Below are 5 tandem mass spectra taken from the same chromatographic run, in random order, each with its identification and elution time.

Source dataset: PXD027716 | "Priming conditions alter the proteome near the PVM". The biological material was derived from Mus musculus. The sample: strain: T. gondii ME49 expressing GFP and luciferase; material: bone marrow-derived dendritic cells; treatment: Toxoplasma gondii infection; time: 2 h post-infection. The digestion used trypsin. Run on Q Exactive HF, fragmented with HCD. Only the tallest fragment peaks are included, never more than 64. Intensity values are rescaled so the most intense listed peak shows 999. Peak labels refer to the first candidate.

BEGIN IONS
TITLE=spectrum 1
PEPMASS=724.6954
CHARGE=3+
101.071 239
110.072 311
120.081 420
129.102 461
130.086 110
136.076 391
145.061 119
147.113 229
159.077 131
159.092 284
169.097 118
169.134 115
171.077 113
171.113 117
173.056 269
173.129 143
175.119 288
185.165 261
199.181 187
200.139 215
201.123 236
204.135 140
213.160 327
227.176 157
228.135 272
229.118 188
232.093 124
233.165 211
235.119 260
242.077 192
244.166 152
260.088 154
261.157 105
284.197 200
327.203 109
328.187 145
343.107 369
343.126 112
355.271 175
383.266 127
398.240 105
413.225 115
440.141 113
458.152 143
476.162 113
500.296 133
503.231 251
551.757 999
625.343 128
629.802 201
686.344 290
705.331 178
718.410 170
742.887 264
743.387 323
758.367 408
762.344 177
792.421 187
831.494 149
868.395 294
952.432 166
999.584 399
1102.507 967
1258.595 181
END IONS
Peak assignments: y1 (175.12), y3 (413.23), y5 (705.33), y6 (868.40), y7++ (503.23), y8 (1102.51), y8++ (551.76), y10 (1258.60), y10++ (629.80), y11++ (686.34), y12++ (742.89), y13++ (792.42), b2 (173.06), b3 (260.09), b5 (476.16), b3-H2O (242.08), b4-H2O (343.13), b5-H2O (458.15), a2 (145.06), a3 (232.09), internal IG (171.11), internal LV-CO (185.17), internal LI-CO (199.18), internal DL-CO (201.12), internal LV (213.16), internal LI (227.18), internal DL (229.12), internal PH (235.12), internal LIG (284.20), internal DLV (328.19), internal VLIG (383.27), imm. H (110.07), imm. Y (136.08), y12++ M+1 (743.39)
Best hit: DGSTDLVLIGVPHYYEHTR
Estimated confidence: firm
Probable second peptide in the scan: C[Carbamidomethyl]KDISSAVQANPALTELSLR [z=3] - y6 (718.41), b7 (762.34), y7 (831.49), y9 (999.58)
Elution time: 54.0 minutes

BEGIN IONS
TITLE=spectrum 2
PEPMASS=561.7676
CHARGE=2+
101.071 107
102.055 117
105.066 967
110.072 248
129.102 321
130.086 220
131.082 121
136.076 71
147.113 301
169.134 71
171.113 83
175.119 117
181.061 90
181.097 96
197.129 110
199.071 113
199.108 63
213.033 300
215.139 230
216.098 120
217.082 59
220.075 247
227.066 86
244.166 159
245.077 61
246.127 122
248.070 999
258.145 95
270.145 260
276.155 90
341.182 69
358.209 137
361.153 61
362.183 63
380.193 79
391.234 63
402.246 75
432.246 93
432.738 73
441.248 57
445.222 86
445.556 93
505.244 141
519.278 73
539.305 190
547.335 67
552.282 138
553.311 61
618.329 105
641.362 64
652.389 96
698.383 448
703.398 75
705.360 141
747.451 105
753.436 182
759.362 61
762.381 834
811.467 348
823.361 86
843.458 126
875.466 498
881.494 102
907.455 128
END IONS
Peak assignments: y1 (147.11), y2 (244.17), y3 (358.21), y4 (505.24), y5 (618.33), y6 (705.36), y7 (762.38), y8 (875.47), b2 (248.07), b3 (361.15), y1-H2O (129.10), y1-NH3 (130.09), y3-NH3 (341.18), y4-CH4SO (441.25), y6-CH4SO (641.36), y7-CH4SO (698.38), y8-CH4SO (811.47), a2 (220.08), internal LGS (258.15)
Best hit: SC[Carbamidomethyl]LGSIM[Oxidation]NPK
Estimated confidence: firm
Probable second peptide in the scan: SQGM[Oxidation]ALSLGDK [z=2] - b2 (216.10), y4 (432.25), y5 (519.28), y7 (703.40), y9 (907.46)
Elution time: 27.3 minutes

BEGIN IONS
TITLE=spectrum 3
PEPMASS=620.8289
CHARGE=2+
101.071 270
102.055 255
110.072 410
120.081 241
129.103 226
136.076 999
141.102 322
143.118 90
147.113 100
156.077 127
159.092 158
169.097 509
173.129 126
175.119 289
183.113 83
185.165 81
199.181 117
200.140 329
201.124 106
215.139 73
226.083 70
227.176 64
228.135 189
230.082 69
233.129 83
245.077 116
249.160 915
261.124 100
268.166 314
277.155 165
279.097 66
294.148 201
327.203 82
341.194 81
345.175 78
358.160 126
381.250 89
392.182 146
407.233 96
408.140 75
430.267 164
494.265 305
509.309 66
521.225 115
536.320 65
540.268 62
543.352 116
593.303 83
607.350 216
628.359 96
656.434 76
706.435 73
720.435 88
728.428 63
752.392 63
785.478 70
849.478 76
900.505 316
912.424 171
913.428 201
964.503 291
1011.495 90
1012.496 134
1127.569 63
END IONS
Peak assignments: y1 (147.11), y2 (294.15), y3 (407.23), y4 (494.27), y5 (607.35), y6 (720.44), y7 (849.48), y8 (964.50), y9 (1127.57), b2 (277.16), b3 (392.18), b4 (521.23), y1-H2O (129.10), y4-CH4SO (430.27), y5-CH4SO (543.35), y6-CH4SO (656.43), y7-CH4SO (785.48), y8-CH4SO (900.51), a2 (249.16), internal DEI (358.16), internal YDE (408.14), imm. E (102.06), imm. Y (136.08)
Best hit: LYDEIISLM[Oxidation]K
Estimated confidence: firm
Probable second peptide in the scan: NLVC[Carbamidomethyl]TDLFTR [z=2] - y1 (175.12), b2 (228.14), b3 (327.20), y4 (536.32), y6 (752.39), y7 (912.42), y8 (1011.50)
Elution time: 53.3 minutes

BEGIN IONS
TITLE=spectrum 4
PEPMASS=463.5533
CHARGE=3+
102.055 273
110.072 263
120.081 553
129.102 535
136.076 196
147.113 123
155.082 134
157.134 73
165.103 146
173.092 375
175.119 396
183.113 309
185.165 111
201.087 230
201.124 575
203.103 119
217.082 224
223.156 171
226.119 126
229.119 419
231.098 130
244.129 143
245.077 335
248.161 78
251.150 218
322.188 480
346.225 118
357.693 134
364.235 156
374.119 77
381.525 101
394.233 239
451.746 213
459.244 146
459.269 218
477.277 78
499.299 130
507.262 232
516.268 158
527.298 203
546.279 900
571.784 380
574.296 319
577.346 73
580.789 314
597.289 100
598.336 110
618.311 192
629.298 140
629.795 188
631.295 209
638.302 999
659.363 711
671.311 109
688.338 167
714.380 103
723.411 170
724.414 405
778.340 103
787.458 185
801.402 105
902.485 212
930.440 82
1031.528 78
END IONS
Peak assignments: y1 (175.12), y2 (322.19), y5 (631.30), y7 (801.40), y8 (930.44), b2 (229.12), a2 (201.12), imm. E (102.06), imm. H (110.07), imm. F (120.08)
Best hit: VETEEGIGHDFR
Estimated confidence: firm
Probable second peptide in the scan: LDEEDKLSHFR [z=3] - y3 (459.24), y4 (546.28), y5 (659.36), y6 (787.46), y7 (902.49), y8 (1031.53)
Elution time: 30.5 minutes

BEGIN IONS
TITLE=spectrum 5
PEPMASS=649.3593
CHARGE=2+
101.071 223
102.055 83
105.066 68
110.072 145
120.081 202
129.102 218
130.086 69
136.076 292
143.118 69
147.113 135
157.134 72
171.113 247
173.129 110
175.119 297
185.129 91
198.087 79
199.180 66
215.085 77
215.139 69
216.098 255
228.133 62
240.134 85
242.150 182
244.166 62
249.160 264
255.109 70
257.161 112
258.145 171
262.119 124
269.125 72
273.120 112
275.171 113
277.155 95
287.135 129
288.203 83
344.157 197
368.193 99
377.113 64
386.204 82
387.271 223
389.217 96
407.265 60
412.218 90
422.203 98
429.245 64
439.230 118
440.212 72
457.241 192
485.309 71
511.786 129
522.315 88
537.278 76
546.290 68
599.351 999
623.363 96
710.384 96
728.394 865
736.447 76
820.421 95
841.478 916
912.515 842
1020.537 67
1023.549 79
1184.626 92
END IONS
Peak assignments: y1 (175.12), y2 (288.20), y3 (387.27), y5 (599.35), y6 (728.39), y7 (841.48), y8 (912.52), y11 (1184.63), b2 (171.11), b3 (258.15), b4 (386.20), b5 (457.24), y6-H2O (710.38), y9-NH3 (1023.55), y9-H2O++ (511.79), b3-H2O (240.13), b4-H2O (368.19), b5-H2O (439.23), b5-NH3 (440.21), a2 (143.12), a5 (429.25), internal AI-CO (157.13), internal AI (185.13), internal SQ-H2O (198.09), internal SQ (216.10), internal GSQ-H2O (255.11), internal SQA-H2O (269.13), internal GSQ (273.12), internal SQA (287.14), internal GSQA (344.16), imm. Q (101.07), imm. E (102.06)
Best hit: LGSQAIEPDVLR
Estimated confidence: firm
Elution time: 45.0 minutes